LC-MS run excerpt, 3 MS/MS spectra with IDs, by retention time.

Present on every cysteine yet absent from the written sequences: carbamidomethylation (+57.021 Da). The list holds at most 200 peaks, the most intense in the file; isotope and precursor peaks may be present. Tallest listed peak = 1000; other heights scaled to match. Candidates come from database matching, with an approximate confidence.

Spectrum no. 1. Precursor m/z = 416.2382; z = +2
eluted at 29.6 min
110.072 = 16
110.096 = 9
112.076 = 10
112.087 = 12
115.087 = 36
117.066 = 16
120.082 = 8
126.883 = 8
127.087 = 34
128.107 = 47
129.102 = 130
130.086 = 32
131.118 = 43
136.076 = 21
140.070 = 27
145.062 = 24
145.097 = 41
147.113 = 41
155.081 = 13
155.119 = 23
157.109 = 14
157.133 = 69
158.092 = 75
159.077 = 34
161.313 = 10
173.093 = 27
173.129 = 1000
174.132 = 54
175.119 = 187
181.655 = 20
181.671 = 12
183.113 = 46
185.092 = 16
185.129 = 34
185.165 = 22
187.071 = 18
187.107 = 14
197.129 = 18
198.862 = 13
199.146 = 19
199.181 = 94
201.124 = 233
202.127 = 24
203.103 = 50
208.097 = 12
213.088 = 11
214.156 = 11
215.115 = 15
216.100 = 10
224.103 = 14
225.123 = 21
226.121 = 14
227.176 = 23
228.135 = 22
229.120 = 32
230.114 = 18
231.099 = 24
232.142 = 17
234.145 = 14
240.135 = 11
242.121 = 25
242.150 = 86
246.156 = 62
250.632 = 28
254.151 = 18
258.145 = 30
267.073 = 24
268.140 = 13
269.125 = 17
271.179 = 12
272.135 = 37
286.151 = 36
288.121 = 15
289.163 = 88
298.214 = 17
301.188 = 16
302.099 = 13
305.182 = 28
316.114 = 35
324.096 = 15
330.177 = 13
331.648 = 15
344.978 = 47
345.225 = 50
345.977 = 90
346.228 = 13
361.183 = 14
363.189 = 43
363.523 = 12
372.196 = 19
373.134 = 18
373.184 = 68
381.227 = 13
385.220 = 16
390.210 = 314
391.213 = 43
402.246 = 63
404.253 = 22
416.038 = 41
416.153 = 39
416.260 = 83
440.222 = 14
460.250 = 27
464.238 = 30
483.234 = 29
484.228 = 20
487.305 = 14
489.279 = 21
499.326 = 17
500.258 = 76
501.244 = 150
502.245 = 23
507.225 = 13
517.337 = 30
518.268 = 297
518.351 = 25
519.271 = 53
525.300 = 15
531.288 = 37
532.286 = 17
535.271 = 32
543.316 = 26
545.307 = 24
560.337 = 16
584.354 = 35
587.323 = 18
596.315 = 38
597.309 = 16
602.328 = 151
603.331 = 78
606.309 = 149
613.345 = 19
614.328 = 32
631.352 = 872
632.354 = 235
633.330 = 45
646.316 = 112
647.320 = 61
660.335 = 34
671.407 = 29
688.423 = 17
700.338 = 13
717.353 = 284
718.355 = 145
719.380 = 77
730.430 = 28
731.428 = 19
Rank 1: TVLQTGGR
Reliability: 99%
Also possible: none found
Bond coverage: 6 of 7
Peak annotations: 175.119 = y1 | 232.142 = y2 | 289.163 = y3 | 390.210 = y4 | 518.268 = y5 | 631.352 = y6 | 201.124 = b2 | 543.316 = b5 | 157.109 = y1-H2O | 158.092 = y1-NH3 | 215.115 = y2-NH3 | 272.135 = y3-NH3 | 372.196 = y4-H2O | 373.184 = y4-NH3 | 500.258 = y5-H2O | 501.244 = y5-NH3 | 250.632 = y5-H2O²⁺ | 613.345 = y6-H2O | 614.328 = y6-NH3 | 183.113 = b2-H2O | 525.300 = b5-H2O | 173.129 = a2 | 159.077 = int. TG | 214.156 = int. LQ-CO | 216.100 = int. TGG | 230.114 = int. QT | 242.150 = int. LQ | 112.087 = imm(R-NH3) | 174.132 = a2 iso1 | 202.127 = b2 iso1 | 391.213 = y4 iso1 | 502.245 = y5-NH3 iso1 | 519.271 = y5 iso1 | 632.354 = y6 iso1
Further peaks fit a co-eluting peptide: ILAATSEK (2+, m/z 416.74): 147.113 = y1 | 227.176 = b2 | 298.214 = b3 | 363.189 = y3 | 464.238 = y4 | 535.271 = y5 | 606.309 = y6

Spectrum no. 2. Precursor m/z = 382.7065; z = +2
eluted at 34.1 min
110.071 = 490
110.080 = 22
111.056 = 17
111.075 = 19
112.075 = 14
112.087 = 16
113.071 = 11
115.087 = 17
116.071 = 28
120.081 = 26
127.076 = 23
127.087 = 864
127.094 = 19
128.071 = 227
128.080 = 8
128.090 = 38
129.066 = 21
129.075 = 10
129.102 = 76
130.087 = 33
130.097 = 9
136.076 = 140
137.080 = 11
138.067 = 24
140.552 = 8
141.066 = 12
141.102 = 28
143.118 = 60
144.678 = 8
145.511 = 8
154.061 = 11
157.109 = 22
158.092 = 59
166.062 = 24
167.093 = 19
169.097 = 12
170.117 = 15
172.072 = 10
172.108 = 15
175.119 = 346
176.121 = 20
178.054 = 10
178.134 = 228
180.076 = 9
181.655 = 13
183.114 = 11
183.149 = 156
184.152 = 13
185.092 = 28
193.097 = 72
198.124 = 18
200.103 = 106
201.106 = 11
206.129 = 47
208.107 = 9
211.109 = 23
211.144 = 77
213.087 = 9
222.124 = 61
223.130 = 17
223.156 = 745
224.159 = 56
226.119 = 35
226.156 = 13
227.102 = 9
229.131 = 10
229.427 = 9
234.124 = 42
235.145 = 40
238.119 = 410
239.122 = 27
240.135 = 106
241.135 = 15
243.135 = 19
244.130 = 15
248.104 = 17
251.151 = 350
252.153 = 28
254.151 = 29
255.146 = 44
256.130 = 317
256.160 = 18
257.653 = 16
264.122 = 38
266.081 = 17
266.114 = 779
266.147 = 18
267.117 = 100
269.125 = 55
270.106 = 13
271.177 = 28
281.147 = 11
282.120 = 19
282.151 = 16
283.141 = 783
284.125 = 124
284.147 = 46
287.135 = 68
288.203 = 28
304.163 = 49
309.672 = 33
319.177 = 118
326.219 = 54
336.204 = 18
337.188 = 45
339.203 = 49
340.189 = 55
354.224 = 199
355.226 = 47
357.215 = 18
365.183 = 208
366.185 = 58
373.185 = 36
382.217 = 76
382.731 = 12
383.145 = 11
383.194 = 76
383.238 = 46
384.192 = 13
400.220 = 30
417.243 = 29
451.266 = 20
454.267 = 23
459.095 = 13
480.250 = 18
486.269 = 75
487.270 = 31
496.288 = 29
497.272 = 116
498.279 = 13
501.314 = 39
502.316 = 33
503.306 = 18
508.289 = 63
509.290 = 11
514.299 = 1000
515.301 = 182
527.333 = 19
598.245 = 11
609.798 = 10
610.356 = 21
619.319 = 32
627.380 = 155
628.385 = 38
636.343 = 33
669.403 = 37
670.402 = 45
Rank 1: GAQGYLR
Reliability: 90%
Also possible: none found
Bond coverage: 5 of 6
Peak annotations: 175.119 = y1 | 288.203 = y2 | 451.266 = y3 | 508.289 = y4 | 636.343 = y5 | 129.066 = b2 | 157.109 = y1-H2O | 158.092 = y1-NH3 | 271.177 = y2-NH3 | 619.319 = y5-NH3 | 111.056 = b2-H2O | 229.131 = a3 | 112.087 = imm(R-NH3) | 136.076 = imm(Y) | 137.080 = imm(Y) iso1 | 176.121 = y1 iso1 | 509.290 = y4 iso1

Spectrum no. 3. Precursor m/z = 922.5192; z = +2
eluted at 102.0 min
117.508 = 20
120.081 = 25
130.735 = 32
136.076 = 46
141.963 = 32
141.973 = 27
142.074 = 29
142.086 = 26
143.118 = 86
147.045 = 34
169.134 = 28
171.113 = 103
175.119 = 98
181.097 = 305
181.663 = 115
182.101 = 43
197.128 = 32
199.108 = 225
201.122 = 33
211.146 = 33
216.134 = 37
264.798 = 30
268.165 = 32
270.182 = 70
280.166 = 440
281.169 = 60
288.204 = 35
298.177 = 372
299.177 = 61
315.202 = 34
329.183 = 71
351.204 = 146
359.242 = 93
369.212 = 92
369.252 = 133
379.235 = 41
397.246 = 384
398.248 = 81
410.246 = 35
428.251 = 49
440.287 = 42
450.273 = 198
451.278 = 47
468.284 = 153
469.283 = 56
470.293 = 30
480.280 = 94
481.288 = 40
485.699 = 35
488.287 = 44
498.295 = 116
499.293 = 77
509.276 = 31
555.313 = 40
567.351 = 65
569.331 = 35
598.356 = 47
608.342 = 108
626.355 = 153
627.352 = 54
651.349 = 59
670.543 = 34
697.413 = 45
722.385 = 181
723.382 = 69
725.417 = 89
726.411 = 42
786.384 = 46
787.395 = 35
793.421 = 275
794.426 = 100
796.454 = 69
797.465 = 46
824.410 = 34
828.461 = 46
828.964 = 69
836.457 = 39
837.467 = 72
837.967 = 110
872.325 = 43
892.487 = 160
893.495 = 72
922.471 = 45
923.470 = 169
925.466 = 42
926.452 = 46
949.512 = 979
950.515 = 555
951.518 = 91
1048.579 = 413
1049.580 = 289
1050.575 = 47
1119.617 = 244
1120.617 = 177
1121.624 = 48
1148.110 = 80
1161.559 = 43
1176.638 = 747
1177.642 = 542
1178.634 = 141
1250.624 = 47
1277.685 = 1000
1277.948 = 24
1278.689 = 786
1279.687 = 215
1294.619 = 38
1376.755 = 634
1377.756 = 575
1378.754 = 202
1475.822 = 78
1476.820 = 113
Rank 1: AVPTVVTGAVGVAAYEALR
Reliability: 99%
Also possible: none found
Bond coverage: 17 of 18
Peak annotations: 175.119 = y1 | 288.204 = y2 | 359.242 = y3 | 488.287 = y4 | 651.349 = y5 | 722.385 = y6 | 793.421 = y7 | 892.487 = y8 | 949.512 = y9 | 1048.579 = y10 | 1119.617 = y11 | 1176.638 = y12 | 1277.685 = y13 | 1376.755 = y14 | 1475.822 = y15 | 837.467 = y17²⁺ | 171.113 = b2 | 268.165 = b3 | 369.212 = b4 | 468.284 = b5 | 567.351 = b6 | 725.417 = b8 | 796.454 = b9 | 828.461 = y17-H2O²⁺ | 351.204 = b4-H2O | 450.273 = b5-H2O | 143.118 = a2 | 440.287 = a5 | 169.134 = int. VP-CO | 181.097 = int. PT-H2O | 197.128 = int. VP | 199.108 = int. PT | 201.122 = int. TV | 280.166 = int. VPT-H2O | 298.177 = int. VPT | 329.183 = int. VTGA | 397.246 = int. VPTV | 498.295 = int. PTVVT | 555.313 = int. PTVVTG | 136.076 = imm(Y) | 182.101 = int. PT-H2O iso1 | 281.169 = int. VPT-H2O iso1 | 299.177 = int. VPT iso1 | 398.248 = int. VPTV iso1 | 451.278 = b5-H2O iso1 | 469.283 = b5 iso1 | 723.382 = y6 iso1 | 794.426 = y7 iso1 | 828.964 = y17-H2O²⁺ iso1 | 837.967 = y17²⁺ iso1 | 893.495 = y8 iso1 | 950.515 = y9 iso1 | 951.518 = y9 iso2 | 1049.580 = y10 iso1 | 1050.575 = y10 iso2 | 1120.617 = y11 iso1 | 1121.624 = y11 iso2 | 1177.642 = y12 iso1 | 1278.689 = y13 iso1 | 1279.687 = y13 iso2 | 1377.756 = y14 iso1 | 1378.754 = y14 iso2 | 1476.820 = y15 iso1

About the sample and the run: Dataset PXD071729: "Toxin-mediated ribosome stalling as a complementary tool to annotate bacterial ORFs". The sample is from Mycobacterium tuberculosis H37Rv. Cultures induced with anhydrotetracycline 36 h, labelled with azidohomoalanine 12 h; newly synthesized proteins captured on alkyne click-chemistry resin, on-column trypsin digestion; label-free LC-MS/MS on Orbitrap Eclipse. The enzyme used for digestion was trypsin. Spectra from Orbitrap Eclipse.